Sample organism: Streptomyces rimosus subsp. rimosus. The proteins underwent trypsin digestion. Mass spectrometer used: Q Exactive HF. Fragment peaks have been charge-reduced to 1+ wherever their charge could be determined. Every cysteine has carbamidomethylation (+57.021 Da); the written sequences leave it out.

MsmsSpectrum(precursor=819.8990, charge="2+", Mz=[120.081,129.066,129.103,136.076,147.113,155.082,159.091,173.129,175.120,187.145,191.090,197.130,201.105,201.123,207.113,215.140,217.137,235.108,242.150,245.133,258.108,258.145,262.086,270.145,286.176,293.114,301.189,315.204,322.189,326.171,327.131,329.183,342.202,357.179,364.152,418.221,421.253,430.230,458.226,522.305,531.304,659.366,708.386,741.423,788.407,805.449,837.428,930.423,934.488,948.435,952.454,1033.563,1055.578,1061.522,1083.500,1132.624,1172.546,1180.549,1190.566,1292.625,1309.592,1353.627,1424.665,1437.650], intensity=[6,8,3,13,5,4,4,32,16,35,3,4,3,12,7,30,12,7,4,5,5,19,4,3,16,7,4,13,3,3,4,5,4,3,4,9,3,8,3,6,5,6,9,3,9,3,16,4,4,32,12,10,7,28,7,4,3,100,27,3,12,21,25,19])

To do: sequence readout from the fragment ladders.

Given a precursor m/z of 819.8990 and a charge of 2+, the neutral mass equals 1637.783 Da.

Series: y; read from: C-terminus; start: water plus a proton (19.018):
y1 175.120: +156.102 = R
y3 418.221: +243.101 = possibly D + Q, or E + N, or G + W
y4 531.304: +113.083 = L/I
y5 659.366: +128.062 = Q
y6 788.407: +129.041 = E
y7 948.435: +160.028 = C(+57.02)
y8 1061.522: +113.087 = L/I
y9 1190.566: +129.044 = E
y10 1353.627: +163.061 = Y
y11 1424.665: +71.038 = A
Whole peptide (MH+) minus the last y ion: 214.13 = possibly L/I + T

b series read N-terminus first; origin at a proton (1.007):
b2 215.140: +214.133 = possibly L/I + T
b3 286.176: +71.036 = A

From these steps alone: {214.133}AYELCEQL{243.101}R. I and L are not distinguished.

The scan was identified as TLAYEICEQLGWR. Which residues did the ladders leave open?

214.133 Da is TL, whose residues add up to 214.132.
243.101 Da is GW, whose residues add up to 243.101.
The whole peptide comes to 1637.787 Da, against 1637.783 measured.

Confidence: 99%
Annotation:
136.076  immonium Y
159.091  immonium W
175.120  y1+
187.145  a2+
197.130  b2-H2O+
207.113  int AY-CO
215.140  b2+
235.108  int AY
242.150  int QL
258.108  int EQ
286.176  b3+
293.114  int YE
364.152  int AYE
418.221  y3+
531.304  y4+
659.366  y5+
788.407  y6+
930.423  y7-H2O+
948.435  y7+
1061.522  y8+
1172.546  y9-H2O+
1190.566  y9+
1353.627  y10+
1424.665  y11+